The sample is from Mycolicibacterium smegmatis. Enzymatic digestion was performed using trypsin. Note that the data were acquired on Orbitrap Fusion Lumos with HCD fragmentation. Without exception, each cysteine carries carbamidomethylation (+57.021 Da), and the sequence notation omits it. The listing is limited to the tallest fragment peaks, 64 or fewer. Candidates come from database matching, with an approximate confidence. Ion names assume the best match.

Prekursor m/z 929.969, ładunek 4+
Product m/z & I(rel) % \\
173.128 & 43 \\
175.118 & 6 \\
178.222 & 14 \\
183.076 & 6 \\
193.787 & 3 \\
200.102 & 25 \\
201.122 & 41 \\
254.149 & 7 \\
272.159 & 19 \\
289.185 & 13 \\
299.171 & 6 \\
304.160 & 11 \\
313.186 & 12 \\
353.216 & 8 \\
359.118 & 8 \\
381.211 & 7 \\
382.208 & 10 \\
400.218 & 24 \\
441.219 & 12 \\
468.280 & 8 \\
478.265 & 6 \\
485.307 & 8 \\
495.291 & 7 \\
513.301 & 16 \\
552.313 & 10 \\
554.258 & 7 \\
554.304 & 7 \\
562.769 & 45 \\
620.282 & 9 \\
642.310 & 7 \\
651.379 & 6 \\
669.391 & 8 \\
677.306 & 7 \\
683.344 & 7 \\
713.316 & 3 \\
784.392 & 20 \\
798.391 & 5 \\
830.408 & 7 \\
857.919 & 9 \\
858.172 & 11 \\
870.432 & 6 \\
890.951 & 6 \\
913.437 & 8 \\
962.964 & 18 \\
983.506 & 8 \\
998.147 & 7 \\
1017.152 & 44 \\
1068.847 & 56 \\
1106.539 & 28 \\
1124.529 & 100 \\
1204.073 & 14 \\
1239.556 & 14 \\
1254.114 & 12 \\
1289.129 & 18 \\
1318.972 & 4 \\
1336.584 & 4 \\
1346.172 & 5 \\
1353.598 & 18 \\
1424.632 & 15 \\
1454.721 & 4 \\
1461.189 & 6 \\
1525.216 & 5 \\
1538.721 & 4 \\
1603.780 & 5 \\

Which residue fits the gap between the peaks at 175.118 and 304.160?
Between the peaks lies a gap of 129.042, matching glutamate (E), for which the residue mass is 129.043.

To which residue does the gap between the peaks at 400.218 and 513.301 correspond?
The gap amounts to 113.083; the matching residue is leucine or isoleucine (L/I) at residue mass 113.084.

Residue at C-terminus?
Arginine, written R.

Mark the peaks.
y(1) +R 175.118; y(2) +E 304.160; y(3) +H 441.219; y(4) +L 554.304; y(5) +E 683.344; y(6) +T 784.392; y(7) +E 913.437; y(9) +PN 1124.529; y(9) 2+ 562.769; y(10) +D 1239.556; y(10) 2+ 620.282; y(11) +N 1353.598; y(11) 2+ 677.306; y(12) +A 1424.632; y(21) 2+ 1204.073; y(23) 2+ +AV 1289.129; y(30) 3+ 1068.847; y(31) 3+ +L 1106.539; b(2) +SL 201.122; b(3) +A 272.159; b(4) +Q 400.218; b(5) +L 513.301; b(7) +GV 669.391; y(9)-NH3 2+ 554.258; b(3)-H2O 254.149; b(4)-H2O 382.208; b(5)-H2O 495.291; b(6)-H2O 552.313; b(7)-H2O 651.379; a(2) 173.128; a(5) 485.307; internal AQ 200.102; internal QLG 299.171; internal LAQ 313.186; internal GADD 359.118

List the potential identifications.
SLAQLGVGADDIAVISKHDTSTLANDPNETELHER
Confidence: almost certain, 99%

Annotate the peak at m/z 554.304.
The peak at m/z 554.304 is y(4): the last 4 residues (LHER), charge 1+.

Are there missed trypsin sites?
1; cleavage was missed after K17.

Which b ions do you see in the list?
b2, b3, b4, b5 and b7.